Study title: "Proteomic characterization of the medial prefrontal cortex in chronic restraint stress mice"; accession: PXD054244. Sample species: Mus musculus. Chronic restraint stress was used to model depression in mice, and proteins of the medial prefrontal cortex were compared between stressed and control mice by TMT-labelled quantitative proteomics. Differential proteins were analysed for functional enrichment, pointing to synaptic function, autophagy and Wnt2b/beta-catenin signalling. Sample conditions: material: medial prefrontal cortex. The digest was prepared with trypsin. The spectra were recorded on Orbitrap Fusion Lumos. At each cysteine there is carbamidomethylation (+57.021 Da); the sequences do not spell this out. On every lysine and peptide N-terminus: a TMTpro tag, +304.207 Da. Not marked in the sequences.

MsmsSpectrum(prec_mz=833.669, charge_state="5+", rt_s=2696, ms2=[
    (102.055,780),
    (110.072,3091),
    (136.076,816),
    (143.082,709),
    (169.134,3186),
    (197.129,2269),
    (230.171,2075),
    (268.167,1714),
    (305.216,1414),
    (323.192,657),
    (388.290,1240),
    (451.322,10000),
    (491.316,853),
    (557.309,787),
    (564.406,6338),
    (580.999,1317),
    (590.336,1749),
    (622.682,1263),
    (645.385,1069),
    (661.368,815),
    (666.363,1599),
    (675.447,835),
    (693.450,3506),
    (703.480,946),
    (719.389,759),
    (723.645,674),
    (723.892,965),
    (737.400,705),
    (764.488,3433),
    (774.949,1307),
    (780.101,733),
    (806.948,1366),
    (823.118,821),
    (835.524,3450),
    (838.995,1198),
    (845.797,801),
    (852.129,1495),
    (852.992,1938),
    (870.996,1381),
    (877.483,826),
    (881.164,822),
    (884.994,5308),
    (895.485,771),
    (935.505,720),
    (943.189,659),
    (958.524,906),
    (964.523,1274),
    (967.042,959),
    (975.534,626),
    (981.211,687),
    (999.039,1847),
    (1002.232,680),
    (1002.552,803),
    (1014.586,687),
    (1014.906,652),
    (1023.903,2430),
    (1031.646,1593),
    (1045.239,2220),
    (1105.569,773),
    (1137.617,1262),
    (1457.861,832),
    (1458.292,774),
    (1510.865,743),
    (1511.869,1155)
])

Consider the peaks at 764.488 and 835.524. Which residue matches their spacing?
They sit 71.036 apart, and that matches alanine (A) (residue mass 71.037).

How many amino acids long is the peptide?
Length: 30 residues.

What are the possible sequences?
SVVLM[Oxidation]SHLGRPDGVPMPDKYSLEPVAAELK (confidence 99%)

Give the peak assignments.
imm(E) = 102.055, imm(H) = 110.072, imm(Y) = 136.076, int(AA) = 143.082, int(VP-CO) = 169.134, int(VP) = 197.129, int(PVA) = 268.167, tag ion = 305.216, y1+ = 451.322, b2+ = 491.316, b13+++ = 557.309, y2+ = 564.406, b14+++ = 590.336, b15+++ = 622.682, b16+++ = 666.363, y3+ = 693.450, y4+ = 764.488, b12++ = 806.948, y5+ = 835.524, b19+++ = 881.164, b14++ = 884.994, int(PDKYS) = 895.485, b20+++ = 935.505, b21+++ = 964.523, b16++ = 999.039, y7+ = 1031.646, b23+++ = 1045.239

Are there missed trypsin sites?
Count: 1. Location: after K19.

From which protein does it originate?
Phosphoglycerate kinase 1 (Pgk1, P09411), residues 57 to 86.

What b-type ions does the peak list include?
b2, b12, b13, b14, b15, b16, b19, b20, b21 and b23.